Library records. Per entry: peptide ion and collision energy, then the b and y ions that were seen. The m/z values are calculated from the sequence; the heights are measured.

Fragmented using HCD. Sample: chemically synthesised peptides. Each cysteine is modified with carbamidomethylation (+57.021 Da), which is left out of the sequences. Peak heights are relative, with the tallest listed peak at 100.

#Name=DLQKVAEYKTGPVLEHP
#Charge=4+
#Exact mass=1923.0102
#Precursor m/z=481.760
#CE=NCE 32
m/z & Intensity & annotation \\
116.071 & 100 & y1 \\
229.118 & 52 & b2 \\
248.132 & 10 & y4++ \\
253.130 & 51 & y2 \\
346.192 & 16 & y6++ \\
357.177 & 19 & b3 \\
374.703 & 4 & y7++ \\
382.172 & 28 & y3 \\
485.272 & 8 & b4 \\
489.274 & 20 & y9++ \\
495.256 & 72 & y4 \\
523.287 & 12 & y14+++ \\
538.293 & 9 & b9++ \\
565.974 & 9 & y15+++ \\
570.806 & 31 & y10++ \\
584.340 & 22 & b5 \\
588.817 & 22 & b10++ \\
594.325 & 19 & y5 \\
617.327 & 37 & b11++ \\
665.854 & 5 & b12++ \\
670.846 & 37 & y12++ \\
691.377 & 12 & y6 \\
720.380 & 18 & y13++ \\
748.399 & 21 & y7 \\
784.420 & 10 & b7 \\
849.446 & 29 & y8 \\
947.483 & 3 & b8 \\
977.541 & 4 & y9 \\

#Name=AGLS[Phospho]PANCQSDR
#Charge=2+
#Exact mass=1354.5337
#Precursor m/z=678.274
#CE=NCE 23
m/z & Intensity & annotation \\
175.119 & 7 & y1 \\
242.150 & 3 & b3 \\
290.146 & 3 & y2 \\
377.178 & 9 & y3 \\
409.148 & 26 & b4 \\
474.204 & 15 & y8++ \\
505.237 & 10 & y4 \\
557.703 & 20 & y9++ \\
577.238 & 5 & b6 \\
614.245 & 19 & y10++ \\
642.756 & 9 & y11++ \\
665.267 & 25 & y5 \\
691.281 & 5 & b7 \\
779.310 & 23 & y6 \\
850.347 & 8 & y7 \\
851.312 & 3 & b8 \\
947.400 & 100 & y8 \\
1114.398 & 12 & y9 \\
1181.429 & 6 & b11 \\

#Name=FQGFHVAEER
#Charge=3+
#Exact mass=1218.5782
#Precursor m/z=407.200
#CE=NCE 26
m/z & Intensity & annotation \\
175.119 & 16 & y1 \\
276.134 & 14 & b2 \\
304.162 & 41 & y2 \\
309.145 & 6 & b5++ \\
333.156 & 4 & b3 \\
370.688 & 71 & y6++ \\
433.204 & 16 & y3 \\
444.222 & 9 & y7++ \\
472.733 & 70 & y8++ \\
504.241 & 100 & y4 \\
536.762 & 11 & y9++ \\
603.310 & 74 & y5 \\
617.283 & 7 & b5 \\
740.369 & 19 & y6 \\
887.437 & 3 & y7 \\

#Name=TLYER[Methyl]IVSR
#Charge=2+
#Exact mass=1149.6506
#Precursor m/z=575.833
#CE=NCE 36
m/z & Intensity & annotation \\
175.119 & 100 & y1 \\
215.139 & 80 & b2 \\
262.151 & 20 & y2 \\
322.714 & 74 & y5++ \\
361.219 & 29 & y3 \\
378.202 & 10 & b3 \\
387.235 & 8 & y6++ \\
468.767 & 14 & y7++ \\
474.303 & 56 & y4 \\
488.777 & 2 & b8++ \\
507.245 & 4 & b4 \\
525.309 & 13 & y8++ \\
677.362 & 16 & b5 \\
790.446 & 13 & b6 \\
889.514 & 30 & b7 \\
936.526 & 4 & y7 \\
976.546 & 27 & b8 \\

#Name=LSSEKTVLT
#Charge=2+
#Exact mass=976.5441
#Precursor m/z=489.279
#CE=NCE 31
m/z & Intensity & annotation \\
120.066 & 100 & y1 \\
201.123 & 53 & b2 \\
233.150 & 23 & y2 \\
389.221 & 9 & y7++ \\
417.198 & 5 & b4 \\
545.293 & 17 & b5 \\
561.361 & 6 & y5 \\
646.341 & 13 & b6 \\
690.403 & 6 & y6 \\
745.409 & 55 & b7 \\
777.435 & 52 & y7 \\
858.493 & 31 & b8 \\
864.467 & 38 & y8 \\

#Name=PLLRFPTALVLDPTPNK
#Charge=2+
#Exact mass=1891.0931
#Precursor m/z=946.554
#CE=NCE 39
m/z & Intensity & annotation \\
147.113 & 9 & y1 \\
211.144 & 11 & b2 \\
261.156 & 30 & y2 \\
324.228 & 3 & b3 \\
358.208 & 100 & y3 \\
448.771 & 7 & b8++ \\
459.256 & 9 & y4 \\
480.329 & 14 & b4 \\
505.313 & 5 & b9++ \\
556.309 & 19 & y5 \\
627.398 & 5 & b5 \\
671.336 & 1 & y6 \\
825.498 & 3 & b7 \\
896.535 & 13 & b8 \\
996.572 & 1 & y9 \\
1009.619 & 16 & b9 \\
1108.688 & 11 & b10 \\
1221.772 & 6 & b11 \\
1336.799 & 73 & b12 \\
1534.899 & 2 & b14 \\

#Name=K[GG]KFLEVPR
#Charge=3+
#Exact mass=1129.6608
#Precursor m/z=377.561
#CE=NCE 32
m/z & Intensity & annotation \\
136.589 & 6 & y2++ \\
175.119 & 23 & y1 \\
186.124 & 2 & y3++ \\
272.172 & 100 & y2 \\
307.187 & 1 & y5++ \\
316.200 & 1 & b4++ \\
371.240 & 54 & y3 \\
444.769 & 6 & y7++ \\
500.283 & 70 & y4 \\
518.309 & 6 & b3 \\
613.367 & 27 & y5 \\
631.393 & 2 & b4 \\
760.435 & 56 & y6 \\
888.530 & 17 & y7 \\

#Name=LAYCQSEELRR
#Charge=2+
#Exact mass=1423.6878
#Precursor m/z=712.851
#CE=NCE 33
m/z & Intensity & annotation \\
175.119 & 100 & y1 \\
185.128 & 43 & b2 \\
331.220 & 4 & y2 \\
348.192 & 15 & b3 \\
395.214 & 3 & y6++ \\
444.304 & 29 & y3 \\
459.244 & 11 & y7++ \\
508.222 & 9 & b4 \\
539.259 & 38 & y8++ \\
573.347 & 22 & y4 \\
620.791 & 84 & y9++ \\
636.281 & 4 & b5 \\
656.309 & 55 & y10++ \\
702.389 & 6 & y5 \\
789.421 & 15 & y6 \\
917.480 & 11 & y7 \\
981.398 & 6 & b8 \\
1077.511 & 13 & y8 \\
1240.574 & 6 & y9 \\
1250.583 & 38 & b10 \\
1311.611 & 3 & y10 \\

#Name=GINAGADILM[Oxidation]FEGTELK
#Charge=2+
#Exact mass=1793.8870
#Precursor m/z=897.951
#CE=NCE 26
m/z & Intensity & annotation \\
147.113 & 11 & y1 \\
171.113 & 13 & b2 \\
260.197 & 15 & y2 \\
285.156 & 63 & b3 \\
356.193 & 35 & b4 \\
389.239 & 17 & y3 \\
413.214 & 11 & b5 \\
484.251 & 18 & b6 \\
490.287 & 8 & y4 \\
547.309 & 39 & y5 \\
599.278 & 23 & b7 \\
676.351 & 23 & y6 \\
712.362 & 24 & b8 \\
720.358 & 8 & y13++ \\
755.877 & 18 & y14++ \\
812.898 & 45 & y15++ \\
823.420 & 40 & y7 \\
825.446 & 10 & b9 \\
869.440 & 8 & y16++ \\
970.455 & 65 & y8 \\
972.482 & 8 & b10 \\
1083.539 & 100 & y9 \\
1119.550 & 7 & b11 \\
1196.623 & 32 & y10 \\
1248.593 & 8 & b12 \\
1311.650 & 62 & y11 \\
1382.687 & 27 & y12 \\
1406.662 & 4 & b14 \\
1439.709 & 72 & y13 \\
1510.746 & 17 & y14 \\
1535.705 & 2 & b15 \\
1624.789 & 3 & y15 \\

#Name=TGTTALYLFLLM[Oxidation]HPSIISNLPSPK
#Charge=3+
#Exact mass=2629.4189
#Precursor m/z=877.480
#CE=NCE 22
m/z & Intensity & annotation \\
260.124 & 5 & b3 \\
432.209 & 21 & b5 \\
545.293 & 26 & b6 \\
645.364 & 16 & y12++ \\
708.356 & 5 & b7 \\
718.882 & 26 & y13++ \\
775.424 & 37 & y14++ \\
821.440 & 5 & b8 \\
831.966 & 26 & y15++ \\
905.500 & 58 & y16++ \\
962.042 & 58 & y17++ \\
1043.574 & 100 & y18++ \\
1081.593 & 16 & b10 \\
1100.116 & 58 & y19++ \\
1135.635 & 37 & y20++ \\
1152.662 & 47 & y11 \\
1186.158 & 11 & y21++ \\
1194.677 & 11 & b11 \\

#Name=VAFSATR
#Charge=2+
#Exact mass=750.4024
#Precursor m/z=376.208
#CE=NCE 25
m/z & Intensity & annotation \\
171.113 & 32 & b2 \\
175.119 & 5 & y1 \\
276.167 & 2 & y2 \\
291.156 & 9 & y5++ \\
318.181 & 1 & b3 \\
347.204 & 11 & y3 \\
434.236 & 37 & y4 \\
581.304 & 100 & y5 \\
652.341 & 43 & y6 \\

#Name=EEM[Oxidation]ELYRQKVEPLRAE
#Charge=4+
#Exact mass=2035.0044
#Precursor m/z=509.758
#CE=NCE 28
m/z & Intensity & annotation \\
148.060 & 15 & y1 \\
219.098 & 1 & y2 \\
293.171 & 32 & y5++ \\
375.199 & 11 & y3 \\
409.239 & 6 & y10+++ \\
463.593 & 50 & y11+++ \\
488.283 & 11 & y4 \\
501.288 & 67 & y12+++ \\
535.304 & 1 & y9++ \\
544.302 & 93 & y13+++ \\
585.336 & 79 & y5 \\
593.314 & 100 & y14+++ \\
613.354 & 1 & y10++ \\
630.324 & 14 & b15+++ \\
636.328 & 11 & y15+++ \\
694.886 & 6 & y11++ \\
714.378 & 15 & y6 \\
751.428 & 3 & y12++ \\
813.446 & 6 & y7 \\
815.949 & 1 & y13++ \\

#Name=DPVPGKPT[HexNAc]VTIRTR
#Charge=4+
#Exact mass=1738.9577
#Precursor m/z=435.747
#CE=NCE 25
m/z & Intensity & annotation \\
213.087 & 16 & b2 \\
312.155 & 13 & b3 \\
425.586 & 1 & y9+++ \\
444.593 & 1 & y10+++ \\
476.944 & 100 & y11+++ \\
509.967 & 9 & y12+++ \\
573.828 & 17 & y8++ \\
637.875 & 2 & y9++ \\
666.386 & 7 & y10++ \\
714.912 & 2 & y11++ \\